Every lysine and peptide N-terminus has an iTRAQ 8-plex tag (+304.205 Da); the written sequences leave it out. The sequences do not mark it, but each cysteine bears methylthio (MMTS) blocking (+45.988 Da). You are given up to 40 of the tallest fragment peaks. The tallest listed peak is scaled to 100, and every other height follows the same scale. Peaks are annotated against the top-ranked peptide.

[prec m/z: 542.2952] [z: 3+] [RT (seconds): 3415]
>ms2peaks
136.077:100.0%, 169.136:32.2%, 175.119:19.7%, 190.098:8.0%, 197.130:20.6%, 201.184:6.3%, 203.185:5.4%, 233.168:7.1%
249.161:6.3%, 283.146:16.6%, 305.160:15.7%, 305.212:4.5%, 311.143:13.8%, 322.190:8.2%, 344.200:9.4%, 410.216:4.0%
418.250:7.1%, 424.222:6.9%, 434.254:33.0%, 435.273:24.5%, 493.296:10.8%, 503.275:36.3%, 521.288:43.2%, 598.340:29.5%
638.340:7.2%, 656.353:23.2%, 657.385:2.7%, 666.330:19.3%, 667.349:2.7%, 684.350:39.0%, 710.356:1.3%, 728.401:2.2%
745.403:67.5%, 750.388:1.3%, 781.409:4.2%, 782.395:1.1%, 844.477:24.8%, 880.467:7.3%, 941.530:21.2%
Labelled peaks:
175.119 → y1 +R
322.190 → y2 +F
435.273 → y3 +L
598.340 → y4 +Y
745.403 → y5 +F
844.477 → y6 +V
941.530 → y7 +P
434.254 → b1 +E
521.288 → b2 +S
684.350 → b3 +Y
781.409 → b4 +P
880.467 → b5 +V
305.160 → y2-NH3
418.250 → y3-NH3
503.275 → b2-H2O
666.330 → b3-H2O
493.296 → a2
656.353 → a3
197.130 → int(PV)
283.146 → int(FY-CO)
311.143 → int(FY)
344.200 → int(PVF)
424.222 → int(FYL)
136.077 → immonium Y
305.212 → tag ion
Possible peptides: {"ESYPVFYLFR": 0.99}
Mods: only the fixed ones
Molecular formula: C73[13C]7H113N16[15N]O19
Calculated mass: 1623.8604 Da
Mass error: +2.1 ppm
Cleavages seen: 9 of 9
Protein: Endoplasmic reticulum resident protein 29 (ERP29, P30040)
Organism: Homo sapiens
Residues the ladder does not order: none

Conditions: Taxonomy: Homo sapiens. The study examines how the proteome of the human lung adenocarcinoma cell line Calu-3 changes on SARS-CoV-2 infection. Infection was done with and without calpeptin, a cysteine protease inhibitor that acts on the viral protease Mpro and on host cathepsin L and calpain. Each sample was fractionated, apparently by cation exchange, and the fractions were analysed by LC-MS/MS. Experimental condition: strain: Calu-3; material: cells. Proteins were cut into peptides with trypsin. Acquired on TripleTOF 5600.